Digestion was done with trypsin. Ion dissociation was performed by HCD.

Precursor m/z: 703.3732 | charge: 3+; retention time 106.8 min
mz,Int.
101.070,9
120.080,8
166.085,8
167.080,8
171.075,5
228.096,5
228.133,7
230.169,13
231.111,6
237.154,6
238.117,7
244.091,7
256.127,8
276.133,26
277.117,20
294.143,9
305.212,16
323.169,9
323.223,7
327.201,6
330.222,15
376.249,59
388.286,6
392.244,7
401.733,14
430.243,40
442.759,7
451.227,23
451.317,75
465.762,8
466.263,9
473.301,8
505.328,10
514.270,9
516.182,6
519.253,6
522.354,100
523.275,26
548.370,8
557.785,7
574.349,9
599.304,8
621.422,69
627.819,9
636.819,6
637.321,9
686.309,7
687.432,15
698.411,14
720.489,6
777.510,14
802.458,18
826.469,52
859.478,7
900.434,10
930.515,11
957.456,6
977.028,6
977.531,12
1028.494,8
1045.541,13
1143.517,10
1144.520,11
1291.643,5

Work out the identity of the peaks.
451.32 y1 +K[TMTpro], 522.35 y2 +A, 621.42 y3 +V, 720.49 y4 +V, 777.51 y5 +G, 392.24 b1 +[TMTpro]-S, 505.33 b2 +L, 900.43 b5 +S[Phospho]LD, 957.46 b6 +G, 1028.49 b7 +A, 1143.52 b8 +D, 574.35 b3-H3PO4, 687.43 b4-H3PO4, 802.46 b5-H3PO4, 859.48 b6-H3PO4, 930.52 b7-H3PO4, 1045.54 b8-H3PO4, 244.09 int DGA, 327.20 int GVVA, 305.21 whole tag, 1144.52 b8 iso1

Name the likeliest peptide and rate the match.
[TMTpro]-SLS[Phospho]LDGADSTGVVAK[TMTpro]
Certainty: confident

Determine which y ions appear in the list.
y1, y2, y3, y4 and y5.

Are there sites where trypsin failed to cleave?
No.

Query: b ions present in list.
b1, b2, b5, b6, b7 and b8.